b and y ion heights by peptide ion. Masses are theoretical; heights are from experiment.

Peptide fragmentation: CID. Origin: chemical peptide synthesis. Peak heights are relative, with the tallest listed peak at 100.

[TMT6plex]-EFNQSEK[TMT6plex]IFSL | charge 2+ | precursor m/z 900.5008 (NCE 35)
359.213  13.1 "b1"
479.286  1.2 "y4"
506.281  7.1 "b2"
620.324  8.3 "b3"
647.864  19.0 "y9^2"
717.903  100.0 "b8^2"
721.398  3.6 "y10^2"
748.383  10.7 "b4"
791.438  94.0 "b9^2"
835.415  92.9 "b5"
836.544  32.2 "y5"
964.457  15.5 "b6"
965.587  22.6 "y6"
1052.619  8.3 "y7"
1180.677  3.6 "y8"
1294.720  4.8 "y9"
1441.789  3.6 "y10"

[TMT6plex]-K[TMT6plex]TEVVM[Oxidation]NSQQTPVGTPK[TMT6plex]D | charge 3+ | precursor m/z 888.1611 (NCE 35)
409.263  2.0 "b3^2"
458.797  2.0 "b4^2"
471.777  6.0 "y7^2"
508.331  2.0 "b5^2"
522.300  3.0 "y8^2"
581.849  2.0 "b6^2"
587.428  5.0 "b1"
588.355  30.0 "y3"
638.870  4.0 "b7^2"
650.359  3.0 "y10^2"
682.386  5.0 "b8^2"
688.476  1.0 "b2"
689.403  6.0 "y4"
746.425  42.0 "y5"
810.445  42.0 "b10^2"
817.518  4.0 "b3"
824.414  1.0 "y13^2"
845.493  6.0 "y6"
860.969  100.0 "b11^2"
873.948  1.0 "y14^2"
916.587  5.0 "b4"
942.546  78.0 "y7"
959.029  19.0 "b13^2"
988.004  6.0 "y16^2"
1015.655  10.0 "b5"
1038.528  18.0 "y17^2"
1043.593  19.0 "y8"
1162.691  3.0 "b6"
1171.652  3.0 "y9"
1276.734  3.0 "b7"
1299.711  2.0 "y10"
1363.766  3.0 "b8"
1491.824  3.0 "b9"
1619.883  2.0 "b10"
1720.930  2.0 "b11"

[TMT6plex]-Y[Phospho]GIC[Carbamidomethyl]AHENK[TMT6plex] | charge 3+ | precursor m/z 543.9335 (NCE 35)
188.642  1.0 "y1^2"
376.276  39.0 "y1"
378.714  37.0 "y4^2"
414.232  17.0 "y5^2"
473.200  23.0 "b1"
490.319  100.0 "y2"
494.248  18.0 "y6^2"
506.220  57.0 "b6^2"
530.221  15.0 "b2"
550.790  2.0 "y7^2"
570.741  63.0 "b7^2"
579.300  7.0 "y8^2"
619.361  96.0 "y3"
627.762  19.0 "b8^2"
643.305  23.0 "b3"
756.420  13.0 "y4"
803.336  20.0 "b4"
827.457  3.0 "y5"
874.373  59.0 "b5"
987.488  1.0 "y6"
1011.432  2.0 "b6"

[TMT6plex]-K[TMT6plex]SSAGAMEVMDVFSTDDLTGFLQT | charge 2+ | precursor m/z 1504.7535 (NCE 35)
508.277  2.0 "y4"
587.428  8.0 "b1"
666.346  4.0 "y6"
674.460  2.0 "b2"
761.492  2.0 "b3"
779.430  2.0 "y7"
832.529  19.0 "b4"
889.551  9.0 "b5"
949.991  1.0 "b14^2"
960.588  14.0 "b6"
1009.484  12.0 "y9"
1058.029  50.0 "b16^2"
1091.628  13.0 "b7"
1115.542  84.0 "b17^2"
1172.084  30.0 "b18^2"
1197.563  9.0 "y11"
1220.671  43.0 "b8"
1222.608  43.0 "b19^2"
1319.739  33.0 "b9"
1324.653  84.0 "b21^2"
1344.632  8.0 "y12"
1443.700  13.0 "y13"
1445.224  100.0 "b23^2"
1450.780  26.0 "b10"
1558.727  1.0 "y14"
1565.807  93.0 "b11"
1664.875  55.0 "b12"
1811.944  28.0 "b13"
1898.976  4.0 "b14"
2000.023  2.0 "b15"

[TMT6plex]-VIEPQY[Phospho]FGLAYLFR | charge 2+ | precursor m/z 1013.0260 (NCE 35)
322.187  3.0 "y2"
329.239  40.0 "b1"
420.242  1.0 "y7^2"
435.271  10.0 "y3"
442.323  33.0 "b2"
493.777  2.0 "y8^2"
571.365  100.0 "b3"
598.335  13.0 "y4"
669.372  16.0 "y5"
679.321  11.0 "y10^2"
727.847  15.0 "y11^2"
782.456  3.0 "y6"
796.477  14.0 "b5"
839.477  20.0 "y7"
848.910  4.0 "y13^2"
986.546  19.0 "y8"
1039.506  10.0 "b6"
1186.575  6.0 "b7"
1229.575  7.0 "y9"
1243.596  4.0 "b8"
1356.680  14.0 "b9"
1357.634  13.0 "y10"
1427.717  14.0 "b10"
1454.687  95.0 "y11"
1583.729  14.0 "y12"
1590.781  3.0 "b11"
1696.813  8.0 "y13"
1703.865  5.0 "b12"
1850.933  2.0 "b13"

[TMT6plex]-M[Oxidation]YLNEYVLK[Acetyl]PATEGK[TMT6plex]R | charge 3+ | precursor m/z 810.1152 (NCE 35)
295.203  12.0 "y3^2"
359.724  1.0 "y4^2"
377.206  4.0 "b1"
410.248  2.0 "y5^2"
494.293  25.0 "y7^2"
540.269  3.0 "b2"
589.398  12.0 "y3"
653.353  5.0 "b3"
685.422  10.0 "y10^2"
718.441  1.0 "y4"
767.396  28.0 "b4"
819.489  2.0 "y5"
831.475  6.0 "y12^2"
888.496  16.0 "y13^2"
890.526  4.0 "y6"
896.439  15.0 "b5"
945.038  7.0 "y14^2"
987.578  100.0 "y7"
1026.570  25.0 "y15^2"
1059.502  14.0 "b6"
1127.613  7.0 "b15^2"
1157.684  12.0 "y8"
1158.570  14.0 "b7"
1270.768  9.0 "y9"
1271.654  14.0 "b8"
1369.836  2.0 "y10"
1441.760  7.0 "b9"
1775.985  2.0 "y13"

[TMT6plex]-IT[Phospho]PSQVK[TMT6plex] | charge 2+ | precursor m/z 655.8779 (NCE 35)
343.254  3.0 "b1"
376.276  7.0 "y1"
475.344  3.0 "y2"
524.268  15.0 "b2"
603.403  4.0 "y3"
690.435  3.0 "y4"
787.488  100.0 "y5"
935.480  3.0 "b6"

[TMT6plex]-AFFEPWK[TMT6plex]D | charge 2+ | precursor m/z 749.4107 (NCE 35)
301.207  16.0 "b1"
448.276  22.0 "b2"
491.303  13.0 "y2"
525.776  4.0 "y6^2"
595.344  29.0 "b3"
599.311  7.0 "y7^2"
677.382  9.0 "y3"
682.892  87.0 "b7^2"
724.387  83.0 "b4"
774.435  100.0 "y4"
821.440  5.0 "b5"
903.477  14.0 "y5"
1007.519  5.0 "b6"
1050.546  21.0 "y6"
1197.614  18.0 "y7"

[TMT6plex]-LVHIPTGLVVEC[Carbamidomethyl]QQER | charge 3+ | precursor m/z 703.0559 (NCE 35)
290.194  6.0 "b3^2"
304.162  5.0 "y2"
343.254  3.0 "b1"
346.736  9.0 "b4^2"
360.658  1.0 "y5^2"
395.263  2.0 "b5^2"
425.180  1.0 "y6^2"
432.220  9.0 "y3"
442.323  9.0 "b2"
445.787  7.0 "b6^2"
474.714  24.0 "y7^2"
524.248  3.0 "y8^2"
530.839  87.0 "b8^2"
560.279  10.0 "y4"
579.382  41.0 "b3"
580.374  100.0 "b9^2"
580.790  48.0 "y9^2"
609.301  1.0 "y10^2"
629.908  74.0 "b10^2"
659.825  3.0 "y11^2"
692.466  85.0 "b4"
694.429  39.0 "b11^2"
720.309  37.0 "y5"
764.893  18.0 "y13^2"
774.445  11.0 "b12^2"
833.422  3.0 "y14^2"
838.474  11.0 "b13^2"
849.352  56.0 "y6"
890.566  2.0 "b6"
902.503  13.0 "b14^2"
947.588  2.0 "b7"
948.420  84.0 "y7"
967.024  10.0 "b15^2"
1047.489  35.0 "y8"
1060.672  3.0 "b8"
1159.740  3.0 "b9"
1160.573  7.0 "y9"
1217.594  8.0 "y10"
1258.808  2.0 "b10"
1318.642  3.0 "y11"
1415.695  9.0 "y12"